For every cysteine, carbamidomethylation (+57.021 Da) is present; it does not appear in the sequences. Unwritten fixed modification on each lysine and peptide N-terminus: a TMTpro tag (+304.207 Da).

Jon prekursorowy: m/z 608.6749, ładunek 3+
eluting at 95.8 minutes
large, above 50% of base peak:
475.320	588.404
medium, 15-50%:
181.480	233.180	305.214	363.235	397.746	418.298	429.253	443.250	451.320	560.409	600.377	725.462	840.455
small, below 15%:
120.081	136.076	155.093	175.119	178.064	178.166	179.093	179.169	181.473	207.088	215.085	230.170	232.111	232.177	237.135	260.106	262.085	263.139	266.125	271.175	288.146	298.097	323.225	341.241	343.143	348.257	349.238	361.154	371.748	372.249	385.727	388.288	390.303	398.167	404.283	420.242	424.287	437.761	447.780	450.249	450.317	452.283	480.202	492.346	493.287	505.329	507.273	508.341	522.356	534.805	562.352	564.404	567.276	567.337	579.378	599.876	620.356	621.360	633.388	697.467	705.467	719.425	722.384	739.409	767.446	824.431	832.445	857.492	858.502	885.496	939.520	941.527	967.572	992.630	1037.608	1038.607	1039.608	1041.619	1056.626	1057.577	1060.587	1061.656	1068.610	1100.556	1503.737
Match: LGIHCVTCQK [0.99]
PTMs: only the fixed ones; Formula: C66[13C]14H136N18[15N]4O21S2; Monoisotopic mass: 1823.0043 Da; Share of listed intensity explained: 53%; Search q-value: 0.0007; Protein: Serine/threonine-protein kinase BRSK2 (Brsk2, Q69Z98); Protein positions: 36-45; Taxon: Mus musculus; Residues whose order the peaks leave open: none
Ions assigned: y1 451.32 | y2 579.38 | y3 739.41 | y4 840.46 | y5 939.52 | b1 418.30 | b2 475.32 | b3 588.40 | b4 725.46 | b4 2+ 363.24 | b5 885.50 | b5 2+ 443.25 | y2-NH3 562.35 | y3-NH3 722.38 | a1 390.30 | a3 560.41 | a4 697.47 | a5 857.49 | int CV-CO 232.11 | int CV 260.11 | int TC 262.09 | int HC 298.10 | int CVT-H2O 343.14 | int CVT 361.15 | cleaved tag 305.21

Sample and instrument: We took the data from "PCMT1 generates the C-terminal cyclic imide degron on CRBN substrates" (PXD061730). The study's record names Homo sapiens and Mus musculus. The sample: run type: fraction series; material: hippocampus; tmt channels: wild type and Crbn knockout mice (4 each); fraction: 4. Digestion protease: trypsin. The measurements used Orbitrap Eclipse as the mass spectrometer and HCD for fragmentation.